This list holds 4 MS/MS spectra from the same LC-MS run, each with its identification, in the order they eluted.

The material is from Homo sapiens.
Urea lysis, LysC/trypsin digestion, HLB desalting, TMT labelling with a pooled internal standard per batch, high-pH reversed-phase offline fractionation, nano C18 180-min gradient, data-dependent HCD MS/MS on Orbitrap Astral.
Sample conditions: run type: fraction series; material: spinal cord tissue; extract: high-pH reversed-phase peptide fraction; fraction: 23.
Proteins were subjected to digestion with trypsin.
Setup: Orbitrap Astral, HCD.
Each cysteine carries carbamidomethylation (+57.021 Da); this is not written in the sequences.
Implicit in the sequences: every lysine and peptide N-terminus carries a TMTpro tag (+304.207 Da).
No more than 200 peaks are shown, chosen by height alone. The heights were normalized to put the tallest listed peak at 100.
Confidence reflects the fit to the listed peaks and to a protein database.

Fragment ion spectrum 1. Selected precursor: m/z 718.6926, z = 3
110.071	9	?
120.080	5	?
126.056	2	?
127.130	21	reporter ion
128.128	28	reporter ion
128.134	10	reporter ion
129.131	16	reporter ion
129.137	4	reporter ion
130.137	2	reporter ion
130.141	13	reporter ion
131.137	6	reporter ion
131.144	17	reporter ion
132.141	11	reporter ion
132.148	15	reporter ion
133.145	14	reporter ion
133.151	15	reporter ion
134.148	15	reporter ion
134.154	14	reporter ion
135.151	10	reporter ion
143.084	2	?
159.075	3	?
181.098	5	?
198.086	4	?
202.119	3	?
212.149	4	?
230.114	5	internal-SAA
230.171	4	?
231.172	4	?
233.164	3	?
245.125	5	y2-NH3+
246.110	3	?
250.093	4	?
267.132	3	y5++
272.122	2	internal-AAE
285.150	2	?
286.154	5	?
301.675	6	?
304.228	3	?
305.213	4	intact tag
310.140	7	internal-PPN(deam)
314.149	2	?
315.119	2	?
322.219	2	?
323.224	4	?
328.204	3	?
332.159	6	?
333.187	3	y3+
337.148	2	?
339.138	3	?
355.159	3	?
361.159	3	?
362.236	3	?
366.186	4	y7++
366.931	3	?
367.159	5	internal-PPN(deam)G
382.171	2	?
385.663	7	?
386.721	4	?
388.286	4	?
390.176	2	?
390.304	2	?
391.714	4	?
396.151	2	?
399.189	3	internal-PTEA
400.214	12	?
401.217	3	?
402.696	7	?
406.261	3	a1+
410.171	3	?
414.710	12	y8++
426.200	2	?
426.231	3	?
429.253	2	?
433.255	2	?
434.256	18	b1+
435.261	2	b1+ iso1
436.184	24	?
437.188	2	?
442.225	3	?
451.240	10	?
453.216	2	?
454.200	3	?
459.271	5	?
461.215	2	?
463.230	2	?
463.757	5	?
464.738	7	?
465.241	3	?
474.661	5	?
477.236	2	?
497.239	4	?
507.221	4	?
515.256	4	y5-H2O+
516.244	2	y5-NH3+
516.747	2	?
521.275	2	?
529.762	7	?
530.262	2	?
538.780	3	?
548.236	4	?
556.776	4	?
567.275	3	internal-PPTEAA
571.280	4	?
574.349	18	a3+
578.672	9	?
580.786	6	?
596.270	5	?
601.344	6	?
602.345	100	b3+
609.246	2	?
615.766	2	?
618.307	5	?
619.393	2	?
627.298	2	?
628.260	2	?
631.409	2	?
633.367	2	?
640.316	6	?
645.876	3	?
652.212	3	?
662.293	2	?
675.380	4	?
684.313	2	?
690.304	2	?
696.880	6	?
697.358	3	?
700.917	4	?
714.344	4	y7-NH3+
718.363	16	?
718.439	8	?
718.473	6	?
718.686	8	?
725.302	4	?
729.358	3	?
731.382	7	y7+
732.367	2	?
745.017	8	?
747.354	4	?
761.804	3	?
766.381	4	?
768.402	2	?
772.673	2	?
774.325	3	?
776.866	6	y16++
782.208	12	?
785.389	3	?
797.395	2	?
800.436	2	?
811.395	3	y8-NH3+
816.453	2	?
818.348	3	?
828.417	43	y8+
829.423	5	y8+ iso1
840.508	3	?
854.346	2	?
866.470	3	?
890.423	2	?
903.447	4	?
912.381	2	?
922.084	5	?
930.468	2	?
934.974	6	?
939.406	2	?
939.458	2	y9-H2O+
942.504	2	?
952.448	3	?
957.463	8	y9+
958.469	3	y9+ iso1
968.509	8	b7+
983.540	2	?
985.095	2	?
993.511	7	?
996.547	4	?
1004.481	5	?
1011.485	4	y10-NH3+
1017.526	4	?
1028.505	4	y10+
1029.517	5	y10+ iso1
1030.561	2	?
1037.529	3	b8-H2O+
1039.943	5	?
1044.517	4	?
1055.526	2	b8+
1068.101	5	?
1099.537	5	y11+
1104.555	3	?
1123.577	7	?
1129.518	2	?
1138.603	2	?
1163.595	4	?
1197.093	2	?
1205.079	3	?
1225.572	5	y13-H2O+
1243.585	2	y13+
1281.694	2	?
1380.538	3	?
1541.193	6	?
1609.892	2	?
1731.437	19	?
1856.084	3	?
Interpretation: EPAPPN(deam)GSAAEPPTEAASR - fairly confident, 90%
Cleavages seen: 11 of 18
Organism: Homo sapiens
Observed mass: 2153.056 Da

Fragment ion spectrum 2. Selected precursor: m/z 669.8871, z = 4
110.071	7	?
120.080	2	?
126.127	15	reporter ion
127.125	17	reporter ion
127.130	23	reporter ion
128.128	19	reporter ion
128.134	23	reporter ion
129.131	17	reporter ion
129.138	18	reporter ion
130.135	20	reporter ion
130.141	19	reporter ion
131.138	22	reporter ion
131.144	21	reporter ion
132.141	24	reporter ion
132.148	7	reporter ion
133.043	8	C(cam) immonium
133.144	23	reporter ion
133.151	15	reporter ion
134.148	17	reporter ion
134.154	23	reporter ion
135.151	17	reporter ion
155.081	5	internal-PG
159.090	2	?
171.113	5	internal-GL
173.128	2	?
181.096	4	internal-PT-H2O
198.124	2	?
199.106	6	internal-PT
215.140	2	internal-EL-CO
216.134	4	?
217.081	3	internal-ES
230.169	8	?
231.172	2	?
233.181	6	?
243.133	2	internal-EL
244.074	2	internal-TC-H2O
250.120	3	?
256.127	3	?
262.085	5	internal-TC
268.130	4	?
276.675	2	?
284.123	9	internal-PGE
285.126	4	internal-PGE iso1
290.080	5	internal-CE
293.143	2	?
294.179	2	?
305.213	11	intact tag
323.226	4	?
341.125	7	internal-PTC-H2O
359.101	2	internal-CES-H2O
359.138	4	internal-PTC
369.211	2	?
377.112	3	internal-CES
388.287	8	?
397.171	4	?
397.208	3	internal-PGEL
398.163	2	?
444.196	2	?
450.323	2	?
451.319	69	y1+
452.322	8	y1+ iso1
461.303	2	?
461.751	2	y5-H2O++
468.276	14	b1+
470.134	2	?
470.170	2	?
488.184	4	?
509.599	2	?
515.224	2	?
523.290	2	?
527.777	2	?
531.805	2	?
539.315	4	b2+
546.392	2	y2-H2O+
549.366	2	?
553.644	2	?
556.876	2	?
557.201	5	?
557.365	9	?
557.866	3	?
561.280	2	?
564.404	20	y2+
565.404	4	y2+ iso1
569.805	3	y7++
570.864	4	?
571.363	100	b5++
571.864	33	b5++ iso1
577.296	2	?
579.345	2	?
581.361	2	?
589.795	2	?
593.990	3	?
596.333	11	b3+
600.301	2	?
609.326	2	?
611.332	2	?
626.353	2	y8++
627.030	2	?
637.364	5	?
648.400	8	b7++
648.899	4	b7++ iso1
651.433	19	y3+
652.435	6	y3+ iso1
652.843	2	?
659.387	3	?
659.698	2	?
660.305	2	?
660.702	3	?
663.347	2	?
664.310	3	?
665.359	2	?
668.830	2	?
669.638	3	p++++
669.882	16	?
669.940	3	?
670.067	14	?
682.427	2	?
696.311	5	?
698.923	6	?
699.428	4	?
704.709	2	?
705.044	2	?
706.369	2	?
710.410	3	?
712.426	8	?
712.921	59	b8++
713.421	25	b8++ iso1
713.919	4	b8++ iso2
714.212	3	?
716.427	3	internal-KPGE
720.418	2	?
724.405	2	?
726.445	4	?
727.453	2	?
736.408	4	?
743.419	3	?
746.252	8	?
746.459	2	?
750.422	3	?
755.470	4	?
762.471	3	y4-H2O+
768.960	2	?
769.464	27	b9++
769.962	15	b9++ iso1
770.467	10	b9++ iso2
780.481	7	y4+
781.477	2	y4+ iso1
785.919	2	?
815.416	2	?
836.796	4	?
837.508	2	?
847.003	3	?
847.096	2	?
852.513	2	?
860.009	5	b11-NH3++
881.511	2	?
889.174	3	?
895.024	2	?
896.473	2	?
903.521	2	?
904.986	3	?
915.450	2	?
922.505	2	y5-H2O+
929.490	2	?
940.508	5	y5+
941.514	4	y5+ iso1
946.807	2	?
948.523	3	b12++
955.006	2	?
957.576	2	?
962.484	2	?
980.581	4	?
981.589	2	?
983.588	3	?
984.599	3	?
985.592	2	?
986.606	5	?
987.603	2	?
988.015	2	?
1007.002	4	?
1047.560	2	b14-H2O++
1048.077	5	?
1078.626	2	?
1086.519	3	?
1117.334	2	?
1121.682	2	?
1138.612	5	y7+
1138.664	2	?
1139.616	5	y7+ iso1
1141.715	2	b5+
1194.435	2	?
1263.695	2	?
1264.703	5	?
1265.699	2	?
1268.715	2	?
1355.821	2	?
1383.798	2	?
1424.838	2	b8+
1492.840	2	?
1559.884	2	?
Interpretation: YAGLKPGELPTCESLK as its M+1 isotope - confident, 99%
Cleavages seen: 12 of 15
Organism: Homo sapiens
Observed mass: 2675.519 Da (M+1 peak)

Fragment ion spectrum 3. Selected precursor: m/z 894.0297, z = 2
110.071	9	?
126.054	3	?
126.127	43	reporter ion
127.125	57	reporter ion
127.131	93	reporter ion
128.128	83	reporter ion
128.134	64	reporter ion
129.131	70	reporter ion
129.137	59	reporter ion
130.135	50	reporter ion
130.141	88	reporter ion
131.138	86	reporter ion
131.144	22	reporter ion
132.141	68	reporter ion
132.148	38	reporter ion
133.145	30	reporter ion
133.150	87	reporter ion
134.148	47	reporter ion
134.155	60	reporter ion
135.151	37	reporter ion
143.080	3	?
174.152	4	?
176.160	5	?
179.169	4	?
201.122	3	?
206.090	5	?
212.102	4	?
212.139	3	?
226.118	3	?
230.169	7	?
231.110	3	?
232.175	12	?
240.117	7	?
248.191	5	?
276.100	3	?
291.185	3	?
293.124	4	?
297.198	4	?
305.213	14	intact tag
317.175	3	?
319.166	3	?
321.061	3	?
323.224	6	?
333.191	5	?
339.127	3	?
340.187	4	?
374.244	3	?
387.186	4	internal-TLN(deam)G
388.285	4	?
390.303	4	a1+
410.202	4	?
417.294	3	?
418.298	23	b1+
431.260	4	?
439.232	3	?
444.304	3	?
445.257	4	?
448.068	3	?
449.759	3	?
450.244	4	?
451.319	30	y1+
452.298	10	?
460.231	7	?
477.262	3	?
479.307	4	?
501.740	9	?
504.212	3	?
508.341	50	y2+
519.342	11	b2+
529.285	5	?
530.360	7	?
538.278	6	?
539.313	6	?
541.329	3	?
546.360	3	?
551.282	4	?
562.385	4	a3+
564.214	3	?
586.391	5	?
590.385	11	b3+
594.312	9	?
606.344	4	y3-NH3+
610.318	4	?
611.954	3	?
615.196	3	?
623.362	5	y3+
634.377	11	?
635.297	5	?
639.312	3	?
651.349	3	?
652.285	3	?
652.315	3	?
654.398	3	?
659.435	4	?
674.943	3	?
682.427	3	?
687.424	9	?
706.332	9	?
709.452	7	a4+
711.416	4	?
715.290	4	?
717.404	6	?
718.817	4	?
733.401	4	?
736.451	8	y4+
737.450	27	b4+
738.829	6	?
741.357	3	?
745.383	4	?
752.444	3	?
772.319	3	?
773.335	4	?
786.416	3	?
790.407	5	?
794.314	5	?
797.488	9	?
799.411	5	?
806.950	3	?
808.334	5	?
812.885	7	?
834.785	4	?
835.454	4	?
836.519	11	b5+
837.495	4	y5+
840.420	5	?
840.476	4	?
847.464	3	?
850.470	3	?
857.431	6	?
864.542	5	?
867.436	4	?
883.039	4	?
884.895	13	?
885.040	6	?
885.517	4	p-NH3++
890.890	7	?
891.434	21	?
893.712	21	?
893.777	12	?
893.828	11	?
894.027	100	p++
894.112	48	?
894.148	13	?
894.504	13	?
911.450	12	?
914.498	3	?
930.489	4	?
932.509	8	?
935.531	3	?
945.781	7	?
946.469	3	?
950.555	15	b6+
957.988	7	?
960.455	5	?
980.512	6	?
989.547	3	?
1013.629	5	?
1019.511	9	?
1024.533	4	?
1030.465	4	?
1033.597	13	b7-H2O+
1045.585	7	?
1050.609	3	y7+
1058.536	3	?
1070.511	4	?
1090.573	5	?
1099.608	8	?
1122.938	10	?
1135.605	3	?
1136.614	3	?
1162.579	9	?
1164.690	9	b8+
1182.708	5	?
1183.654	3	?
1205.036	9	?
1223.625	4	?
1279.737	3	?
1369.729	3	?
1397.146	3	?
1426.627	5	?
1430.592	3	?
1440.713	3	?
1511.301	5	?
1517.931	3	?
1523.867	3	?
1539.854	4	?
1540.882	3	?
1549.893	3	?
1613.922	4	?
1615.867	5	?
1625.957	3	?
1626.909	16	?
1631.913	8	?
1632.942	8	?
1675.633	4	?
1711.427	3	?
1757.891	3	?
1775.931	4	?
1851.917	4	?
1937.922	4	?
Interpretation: LTAFVNTLN(deam)GK - confident, 99%
Cleavages seen: 10 of 10
Observed mass: 1786.045 Da

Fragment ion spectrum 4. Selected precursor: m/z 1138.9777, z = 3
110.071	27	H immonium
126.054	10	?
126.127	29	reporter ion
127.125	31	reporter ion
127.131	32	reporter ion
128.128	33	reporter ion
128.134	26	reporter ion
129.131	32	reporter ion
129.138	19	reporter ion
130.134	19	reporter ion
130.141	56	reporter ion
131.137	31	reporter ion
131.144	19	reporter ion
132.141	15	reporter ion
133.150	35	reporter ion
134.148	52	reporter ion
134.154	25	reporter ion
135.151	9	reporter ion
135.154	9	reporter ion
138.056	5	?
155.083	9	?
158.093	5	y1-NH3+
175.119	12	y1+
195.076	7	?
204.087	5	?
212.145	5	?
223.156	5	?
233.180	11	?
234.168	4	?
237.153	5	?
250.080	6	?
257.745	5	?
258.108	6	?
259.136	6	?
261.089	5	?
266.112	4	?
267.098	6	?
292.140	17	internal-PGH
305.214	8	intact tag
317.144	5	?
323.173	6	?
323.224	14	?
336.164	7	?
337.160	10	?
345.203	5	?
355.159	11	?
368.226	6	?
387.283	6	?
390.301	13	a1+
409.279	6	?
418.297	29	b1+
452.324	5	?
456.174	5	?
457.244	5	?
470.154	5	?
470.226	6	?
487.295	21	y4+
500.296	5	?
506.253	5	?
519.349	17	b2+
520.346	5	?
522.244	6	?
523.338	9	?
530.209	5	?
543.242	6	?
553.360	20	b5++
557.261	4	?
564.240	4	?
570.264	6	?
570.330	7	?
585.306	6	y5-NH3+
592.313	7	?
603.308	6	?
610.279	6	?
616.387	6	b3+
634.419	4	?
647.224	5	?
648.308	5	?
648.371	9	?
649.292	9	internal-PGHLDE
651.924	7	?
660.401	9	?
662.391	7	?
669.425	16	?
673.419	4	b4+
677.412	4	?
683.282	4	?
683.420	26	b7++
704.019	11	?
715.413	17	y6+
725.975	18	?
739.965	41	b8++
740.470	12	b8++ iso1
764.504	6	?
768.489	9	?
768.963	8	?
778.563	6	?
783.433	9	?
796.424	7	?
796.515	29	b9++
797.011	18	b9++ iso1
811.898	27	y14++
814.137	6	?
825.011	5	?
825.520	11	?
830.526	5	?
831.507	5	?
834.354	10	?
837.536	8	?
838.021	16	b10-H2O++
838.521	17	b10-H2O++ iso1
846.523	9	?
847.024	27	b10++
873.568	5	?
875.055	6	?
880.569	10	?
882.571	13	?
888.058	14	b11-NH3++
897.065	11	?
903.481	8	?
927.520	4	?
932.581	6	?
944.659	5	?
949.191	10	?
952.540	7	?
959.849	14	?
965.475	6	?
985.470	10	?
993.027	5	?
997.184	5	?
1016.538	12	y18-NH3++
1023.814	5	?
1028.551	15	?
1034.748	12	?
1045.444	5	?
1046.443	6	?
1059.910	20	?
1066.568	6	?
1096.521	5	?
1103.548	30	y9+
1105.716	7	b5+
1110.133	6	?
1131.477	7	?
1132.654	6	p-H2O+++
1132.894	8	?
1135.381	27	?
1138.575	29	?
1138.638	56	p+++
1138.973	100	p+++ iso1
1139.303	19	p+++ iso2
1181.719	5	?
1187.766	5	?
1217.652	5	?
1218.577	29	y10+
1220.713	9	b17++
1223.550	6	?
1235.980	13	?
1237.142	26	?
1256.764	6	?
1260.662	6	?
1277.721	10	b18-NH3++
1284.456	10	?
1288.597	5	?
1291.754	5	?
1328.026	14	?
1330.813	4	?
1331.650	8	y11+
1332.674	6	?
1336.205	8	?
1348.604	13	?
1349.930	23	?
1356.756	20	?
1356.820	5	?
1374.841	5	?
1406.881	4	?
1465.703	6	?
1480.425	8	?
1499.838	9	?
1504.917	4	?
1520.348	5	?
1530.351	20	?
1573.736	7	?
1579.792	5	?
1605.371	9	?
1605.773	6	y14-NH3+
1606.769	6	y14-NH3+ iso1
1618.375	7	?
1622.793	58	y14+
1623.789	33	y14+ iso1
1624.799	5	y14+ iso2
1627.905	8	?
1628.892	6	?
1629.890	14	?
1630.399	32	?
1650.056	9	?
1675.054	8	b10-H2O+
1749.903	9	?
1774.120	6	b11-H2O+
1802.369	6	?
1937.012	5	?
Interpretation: ITPGKPYILTVPGHLDEMQLDIQAR as its M+1 isotope - confident, 99%
Cleavages seen: 17 of 24
Observed mass: 3413.911 Da (M+1 peak)